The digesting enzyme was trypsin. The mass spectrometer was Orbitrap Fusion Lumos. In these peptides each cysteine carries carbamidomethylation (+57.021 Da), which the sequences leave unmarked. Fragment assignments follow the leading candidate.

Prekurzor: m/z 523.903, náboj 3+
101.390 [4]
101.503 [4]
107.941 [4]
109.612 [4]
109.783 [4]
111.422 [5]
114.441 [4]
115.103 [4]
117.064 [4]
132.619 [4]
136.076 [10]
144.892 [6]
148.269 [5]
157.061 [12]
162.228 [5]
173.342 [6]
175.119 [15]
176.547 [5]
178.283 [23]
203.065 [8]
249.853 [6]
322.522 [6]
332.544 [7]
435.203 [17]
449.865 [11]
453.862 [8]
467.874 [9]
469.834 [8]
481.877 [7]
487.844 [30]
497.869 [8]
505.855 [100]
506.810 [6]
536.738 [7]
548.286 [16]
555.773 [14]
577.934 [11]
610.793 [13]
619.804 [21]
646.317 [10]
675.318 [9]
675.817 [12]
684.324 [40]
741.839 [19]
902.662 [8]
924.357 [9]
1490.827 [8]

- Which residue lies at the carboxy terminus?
  R, arginine.

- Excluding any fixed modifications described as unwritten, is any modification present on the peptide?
  Negative.

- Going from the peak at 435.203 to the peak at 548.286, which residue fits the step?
  The spacing comes out at 113.083. That corresponds to leucine or isoleucine (L/I), residue mass 113.084.

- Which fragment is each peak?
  [(175.119, "y1 +R"), (435.203, "y3 +ME"), (548.286, "y4 +L"), (555.773, "y8(2+)"), (619.804, "y9(2+) +Q"), (684.324, "y10(2+) +E"), (741.839, "y11(2+) +D"), (203.065, "b2 +SD"), (610.793, "y9-H2O(2+)"), (675.318, "y10-H2O(2+)"), (675.817, "y10-NH3(2+)"), (136.076, "imm(Y)")]

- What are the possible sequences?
  SDEQQRDYLMER 0.99

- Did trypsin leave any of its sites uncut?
  No cut occurred after R6, so the count is 1.

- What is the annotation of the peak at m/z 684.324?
  m/z 684.324 corresponds to y10(2+), i.e. the last 10 residues (EQQRDYLMER), charge 2+.

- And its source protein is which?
  Protein furry homolog (FRY, Q5TBA9), residues 155 to 166.